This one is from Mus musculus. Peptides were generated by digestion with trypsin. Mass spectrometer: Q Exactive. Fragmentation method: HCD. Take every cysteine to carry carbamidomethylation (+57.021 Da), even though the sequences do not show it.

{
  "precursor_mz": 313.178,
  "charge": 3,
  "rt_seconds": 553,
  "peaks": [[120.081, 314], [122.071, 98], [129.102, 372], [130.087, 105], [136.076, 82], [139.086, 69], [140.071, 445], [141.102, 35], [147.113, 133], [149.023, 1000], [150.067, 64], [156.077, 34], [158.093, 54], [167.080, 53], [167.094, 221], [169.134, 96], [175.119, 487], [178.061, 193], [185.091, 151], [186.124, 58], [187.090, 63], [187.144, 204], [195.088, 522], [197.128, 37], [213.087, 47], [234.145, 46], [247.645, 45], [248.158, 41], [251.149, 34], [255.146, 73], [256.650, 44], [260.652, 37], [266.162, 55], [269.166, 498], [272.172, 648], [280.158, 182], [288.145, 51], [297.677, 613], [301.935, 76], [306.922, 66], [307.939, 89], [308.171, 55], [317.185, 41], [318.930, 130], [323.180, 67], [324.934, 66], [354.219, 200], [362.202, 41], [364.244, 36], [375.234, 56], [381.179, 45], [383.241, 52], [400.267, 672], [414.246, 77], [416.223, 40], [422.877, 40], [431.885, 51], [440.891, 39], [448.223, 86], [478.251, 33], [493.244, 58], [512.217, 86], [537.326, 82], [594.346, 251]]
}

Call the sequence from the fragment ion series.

A neutral mass of 936.512 Da follows from the precursor at m/z 313.178 with charge 3+.

y series, C-terminal residue first, counted from water plus a proton (19.018):
y1 175.119: +156.101 = R
y2 272.172: +97.053 = P
y3 400.267: +128.095 = K
y4 537.326: +137.059 = H
y5 594.346: +57.020 = G
From the last y ion to the whole peptide (MH+): 343.17 = residues left unassigned

These steps get as far as [343.17 Da]GHKPR, leaving the gaps open.

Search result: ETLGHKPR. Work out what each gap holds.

The gap of 343.17 is ETL, calculated 343.174.
Peptide mass: 936.514 Da (calculated).

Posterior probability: 0.99
Interpreted peaks: 175.119: y(1); 272.172: y(2); 400.267: y(3); 537.326: y(4); 269.166: y(4)(2+); 594.346: y(5); 297.677: y(5)(2+); 354.219: y(6)(2+); 158.093: y(1)-NH3; 255.146: y(2)-NH3; 383.241: y(3)-NH3; 260.652: y(4)-NH3(2+); 213.087: b(2)-H2O; 308.171: int LGH; 323.180: int GHK